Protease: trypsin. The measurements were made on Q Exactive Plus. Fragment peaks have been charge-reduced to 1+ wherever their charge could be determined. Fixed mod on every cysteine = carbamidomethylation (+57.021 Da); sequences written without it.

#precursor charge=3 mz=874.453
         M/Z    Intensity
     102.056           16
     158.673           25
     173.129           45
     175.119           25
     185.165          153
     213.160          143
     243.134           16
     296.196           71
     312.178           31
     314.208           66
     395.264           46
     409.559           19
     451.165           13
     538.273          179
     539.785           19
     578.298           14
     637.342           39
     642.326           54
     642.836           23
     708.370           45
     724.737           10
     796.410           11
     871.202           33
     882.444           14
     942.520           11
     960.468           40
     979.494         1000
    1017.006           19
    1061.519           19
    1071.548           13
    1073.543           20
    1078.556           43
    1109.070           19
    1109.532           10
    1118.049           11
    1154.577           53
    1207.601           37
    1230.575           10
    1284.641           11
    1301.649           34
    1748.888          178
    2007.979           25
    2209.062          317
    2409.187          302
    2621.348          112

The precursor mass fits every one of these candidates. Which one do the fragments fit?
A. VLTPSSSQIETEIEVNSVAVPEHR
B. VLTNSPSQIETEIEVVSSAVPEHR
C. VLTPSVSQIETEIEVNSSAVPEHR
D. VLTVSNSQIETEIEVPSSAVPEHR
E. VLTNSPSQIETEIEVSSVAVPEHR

VLTVSNSQIETEIEVPSSAVPEHR, candidate D. Count of matched b and y ions: 9 for A, 10 for B, 10 for C, 20 for D and 9 for E.

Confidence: very high
Fragment matches: 102.056 imm E | 175.119 y1 | 185.165 a2 | 213.160 b2 | 243.134 internal-IE | 296.196 b3-H2O | 312.178 y2 | 314.208 b3 | 395.264 b4-H2O | 538.273 y4 | 539.785 y10²⁺ | 637.342 y5 | 708.370 y6 | 882.444 y8 | 942.520 b9 | 979.494 y9 | 1061.519 y19²⁺ | 1071.548 b10 | 1078.556 y10 | 1154.577 y21²⁺ | 1207.601 y11 | 1284.641 b12-NH3 | 1301.649 b12 | 2007.979 y18 | 2209.062 y20 | 2409.187 y22 | 2621.348 prec